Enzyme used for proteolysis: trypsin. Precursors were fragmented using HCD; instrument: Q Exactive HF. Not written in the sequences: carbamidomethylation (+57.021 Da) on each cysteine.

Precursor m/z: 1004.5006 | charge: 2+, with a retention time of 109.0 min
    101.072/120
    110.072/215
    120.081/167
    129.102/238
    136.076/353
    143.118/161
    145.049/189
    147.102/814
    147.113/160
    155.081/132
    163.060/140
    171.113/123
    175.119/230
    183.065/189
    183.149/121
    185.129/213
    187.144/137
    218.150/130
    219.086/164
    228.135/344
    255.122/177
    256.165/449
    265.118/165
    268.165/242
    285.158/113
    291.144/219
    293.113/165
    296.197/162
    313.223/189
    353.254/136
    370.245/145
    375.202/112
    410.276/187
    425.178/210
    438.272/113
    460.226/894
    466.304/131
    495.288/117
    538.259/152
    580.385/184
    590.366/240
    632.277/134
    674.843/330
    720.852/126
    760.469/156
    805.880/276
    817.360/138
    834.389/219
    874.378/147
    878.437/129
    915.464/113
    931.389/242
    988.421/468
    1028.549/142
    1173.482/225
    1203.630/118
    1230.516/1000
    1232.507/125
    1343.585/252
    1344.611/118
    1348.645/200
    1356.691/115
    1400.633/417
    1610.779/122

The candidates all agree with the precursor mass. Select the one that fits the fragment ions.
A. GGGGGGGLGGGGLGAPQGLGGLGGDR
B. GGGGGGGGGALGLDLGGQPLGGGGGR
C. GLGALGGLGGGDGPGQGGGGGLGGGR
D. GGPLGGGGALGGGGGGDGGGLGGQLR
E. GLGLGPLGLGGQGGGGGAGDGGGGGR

Candidate E, GLGLGPLGLGGQGGGGGAGDGGGGGR. Matched fragment ions of the b and y series: 1 for A, 2 for B, 3 for C, 1 for D and 17 for E.

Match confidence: 99%
Fragment assignments: {"1230.516": "y17", "460.226": "y6", "988.421": "y14", "1400.633": "y19", "228.135": "b3", "805.880": "y21++", "1343.585": "y18", "931.389": "y13", "268.165": "int. LGP", "590.366": "b7-H2O", "175.119": "y1", "1173.482": "y16", "834.389": "y22++", "143.118": "a2", "760.469": "b9-H2O", "874.378": "y12", "817.360": "y11", "632.277": "y8", "155.081": "int. GP", "171.113": "b2", "1610.779": "y21", "101.072": "Imm-Q", "495.288": "b6", "438.272": "int. PLGLG", "285.158": "int. GLGG"}